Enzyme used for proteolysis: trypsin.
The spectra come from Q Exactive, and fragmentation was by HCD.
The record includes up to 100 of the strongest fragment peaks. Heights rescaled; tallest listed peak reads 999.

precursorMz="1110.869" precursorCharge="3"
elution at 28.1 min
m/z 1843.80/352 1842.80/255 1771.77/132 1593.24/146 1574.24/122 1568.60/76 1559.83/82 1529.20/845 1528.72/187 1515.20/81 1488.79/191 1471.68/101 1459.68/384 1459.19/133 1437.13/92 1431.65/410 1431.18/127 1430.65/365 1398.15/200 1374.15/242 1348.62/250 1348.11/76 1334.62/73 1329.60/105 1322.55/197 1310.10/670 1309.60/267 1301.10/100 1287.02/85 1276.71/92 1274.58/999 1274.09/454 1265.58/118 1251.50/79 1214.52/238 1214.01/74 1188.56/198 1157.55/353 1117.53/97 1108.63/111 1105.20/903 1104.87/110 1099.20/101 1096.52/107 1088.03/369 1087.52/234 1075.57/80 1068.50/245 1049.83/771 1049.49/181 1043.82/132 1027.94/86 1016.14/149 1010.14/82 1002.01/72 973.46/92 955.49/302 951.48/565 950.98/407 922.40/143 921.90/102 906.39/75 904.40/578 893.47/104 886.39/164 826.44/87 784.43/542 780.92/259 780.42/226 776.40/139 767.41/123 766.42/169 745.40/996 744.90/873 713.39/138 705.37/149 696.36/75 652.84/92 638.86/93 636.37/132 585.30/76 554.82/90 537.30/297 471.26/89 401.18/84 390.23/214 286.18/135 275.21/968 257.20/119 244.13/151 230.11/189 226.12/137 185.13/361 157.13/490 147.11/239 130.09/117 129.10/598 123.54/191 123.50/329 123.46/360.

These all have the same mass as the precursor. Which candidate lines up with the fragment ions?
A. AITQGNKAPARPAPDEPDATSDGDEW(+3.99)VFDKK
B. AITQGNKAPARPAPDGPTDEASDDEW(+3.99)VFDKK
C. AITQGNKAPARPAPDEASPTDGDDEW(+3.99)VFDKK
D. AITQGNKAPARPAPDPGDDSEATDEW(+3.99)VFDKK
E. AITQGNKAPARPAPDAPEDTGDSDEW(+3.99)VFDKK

Answer: E
Matched b and y ions by option: 31 for A, 29 for B, 29 for C, 29 for D and 37 for E.

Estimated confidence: 90%
Matched peaks:
- y1-H2O, 129.10
- y1-NH3, 130.09
- y1, 147.11
- a2, 157.13
- b2, 185.13
- internal TQ, 230.11
- internal DK, 244.13
- y2-H2O, 257.20
- y2, 275.21
- b3, 286.18
- y3, 390.23
- internal TQGN, 401.18
- b5, 471.26
- y4, 537.30
- b11 2+, 554.82
- b6, 585.30
- y5, 636.37
- b13 2+, 638.86
- b7-NH3, 696.36
- b7, 713.39
- b15 2+, 744.90
- b15 2+ isotope, 745.40
- b8-H2O, 766.42
- b8-NH3, 767.41
- b16 2+, 780.42
- b16 2+ isotope, 780.92
- b8, 784.43
- y6, 826.44
- y15 2+, 886.39
- b18 2+, 893.47
- y16 2+, 921.90
- y16 2+ isotope, 922.40
- b19 2+, 950.98
- b19 2+ isotope, 951.48
- y7, 955.49
- y18 2+, 1027.94
- y29 3+, 1049.49
- b22 2+, 1087.52
- b22 2+ isotope, 1088.03
- parent-H2O 3+, 1104.87
- parent-NH3 3+, 1105.20
- b11, 1108.63
- y9, 1157.55
- b24 2+, 1188.56
- y23-NH3 2+, 1265.58
- y23 2+, 1274.09
- y23 2+ isotope, 1274.58
- b13, 1276.71
- y24-NH3 2+, 1301.10
- y24 2+, 1309.60
- y24 2+ isotope, 1310.10
- y11, 1329.60
- b26 2+, 1348.11
- y12, 1430.65
- y12 isotope, 1431.65
- y27 2+, 1459.19
- y27 2+ isotope, 1459.68
- b15, 1488.79
- b16, 1559.83
- y15, 1771.77
- y16, 1842.80
- y16 isotope, 1843.80